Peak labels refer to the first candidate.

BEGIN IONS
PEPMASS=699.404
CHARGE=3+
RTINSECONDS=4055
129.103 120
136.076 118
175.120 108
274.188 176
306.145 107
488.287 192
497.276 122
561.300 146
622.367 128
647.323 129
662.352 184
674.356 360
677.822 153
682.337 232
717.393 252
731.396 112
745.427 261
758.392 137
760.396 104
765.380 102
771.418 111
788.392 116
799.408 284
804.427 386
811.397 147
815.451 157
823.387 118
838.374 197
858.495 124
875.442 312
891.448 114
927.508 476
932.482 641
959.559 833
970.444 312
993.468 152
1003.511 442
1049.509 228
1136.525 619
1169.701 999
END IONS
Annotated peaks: 745.427 y7; 858.495 y8 +L; 959.559 y9 +T; 1169.701 y11 +PI; 306.145 b3 +TGF; 662.352 b6 +LKD; 799.408 b7 +H; 927.508 b8 +K; 129.103 y1-H2O; 771.418 a7
Matches:
1. TGFLKDHKPITLQQGATLK	probable, 90%
PTMs: none
Bond coverage: 7 of 18
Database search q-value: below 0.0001
Residues whose order the peaks leave open: T1-F3, L4-D6, P9-I10, Q13-K19

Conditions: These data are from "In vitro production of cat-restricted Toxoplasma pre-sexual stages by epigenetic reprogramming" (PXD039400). Organisms in this study: Homo sapiens and Toxoplasma gondii RH. The sample: strain: RH AP2XII-1 mAID / AP2XI-2 mAID; material: infected human foreskin fibroblast cells; genotype: AP2XII-1 and AP2XI-2 conditional double knockdown (auxin-inducible degron); treatment: indole-3-acetic acid (AP2 depletion); time: 48 h; medium: DMEM with 10% fetal bovine serum. Proteolysis was carried out with trypsin. These spectra were measured on Q Exactive HF.